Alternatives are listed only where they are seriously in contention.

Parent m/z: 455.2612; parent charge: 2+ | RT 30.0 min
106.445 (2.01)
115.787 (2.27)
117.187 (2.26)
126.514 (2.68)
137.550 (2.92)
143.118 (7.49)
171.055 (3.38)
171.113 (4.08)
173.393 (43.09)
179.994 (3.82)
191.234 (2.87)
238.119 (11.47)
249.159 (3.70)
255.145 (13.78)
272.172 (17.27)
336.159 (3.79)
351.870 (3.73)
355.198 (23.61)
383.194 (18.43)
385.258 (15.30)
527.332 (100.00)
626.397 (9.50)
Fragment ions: y2 (272.172), y3 (385.258), y5 (527.332), y6 (626.397), b4 (383.194), y2-NH3 (255.145), a4 (355.198), internal AV-CO (143.118), internal AV (171.113)
Rank 1: [-17.0265]-QTAVAALPR - confident, 99%
Calculated mass: 908.5080 Da
Mass error: -0.1 ppm
Backbone bonds with an ion: 4 of 8
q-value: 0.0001
Measured neutral mass: 908.508 Da

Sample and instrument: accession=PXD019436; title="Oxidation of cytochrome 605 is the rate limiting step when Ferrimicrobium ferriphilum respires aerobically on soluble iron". The sample derives from Ferrimicrobium acidiphilum DSM 19497. Conditions of this sample: run type: fraction series; strain: DSM 19497; material: cells; fraction: basic reverse phase fraction 06. The digest was prepared with trypsin. Run on Orbitrap Fusion, fragmented with HCD.